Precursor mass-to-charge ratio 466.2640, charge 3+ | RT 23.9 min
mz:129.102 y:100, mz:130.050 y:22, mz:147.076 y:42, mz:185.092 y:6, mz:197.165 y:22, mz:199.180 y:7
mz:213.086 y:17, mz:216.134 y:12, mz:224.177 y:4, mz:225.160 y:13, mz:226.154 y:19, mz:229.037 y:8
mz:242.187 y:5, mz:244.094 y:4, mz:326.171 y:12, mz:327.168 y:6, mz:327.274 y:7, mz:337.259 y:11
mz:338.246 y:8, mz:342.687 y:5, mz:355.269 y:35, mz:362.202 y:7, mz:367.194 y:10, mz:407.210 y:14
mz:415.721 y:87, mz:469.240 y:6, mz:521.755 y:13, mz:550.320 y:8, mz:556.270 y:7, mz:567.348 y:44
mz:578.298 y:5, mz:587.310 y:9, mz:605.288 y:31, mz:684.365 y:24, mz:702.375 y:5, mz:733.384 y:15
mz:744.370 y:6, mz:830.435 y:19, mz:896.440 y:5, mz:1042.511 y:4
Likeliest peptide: KLIPDPKNESKQ
How sure: 0.99
Modifications: none
Chemical formula: C61H105N17O20
Calculated monoisotopic mass: 1395.7722 Da
Backbone bonds with an ion: 7 of 11
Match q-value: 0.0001
Measured neutral mass: 1395.770 Da
Stretches of unproven order: K1-L2, P4-D5, N8-E9, S10-K11
What each peak is: 147.076 (y1), 362.202 (y3), 605.288 (y5), 733.384 (y6), 367.194 (y6(2+)), 830.435 (y7), 415.721 (y7(2+)), 1042.511 (y9), 521.755 (y9(2+)), 578.298 (y10(2+)), 242.187 (b2), 355.269 (b3), 567.348 (b5), 130.050 (y1-NH3), 407.210 (y7-NH3(2+)), 224.177 (b2-H2O), 225.160 (b2-NH3), 337.259 (b3-H2O), 338.246 (b3-NH3), 550.320 (b5-NH3), 327.274 (a3), 185.092 (internal PD-CO), 213.086 (internal PD), 216.134 (internal SK), 226.154 (internal PK), 244.094 (internal NE), 326.171 (internal IPD), 469.240 (internal PKNE), 556.270 (internal PKNES), 684.365 (internal PKNESK)

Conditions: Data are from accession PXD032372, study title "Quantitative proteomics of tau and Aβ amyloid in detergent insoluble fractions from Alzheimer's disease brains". The sample originates from Homo sapiens. Digestion of the proteins employed Lys-N. The measurements used Orbitrap Eclipse as the mass spectrometer and HCD for fragmentation.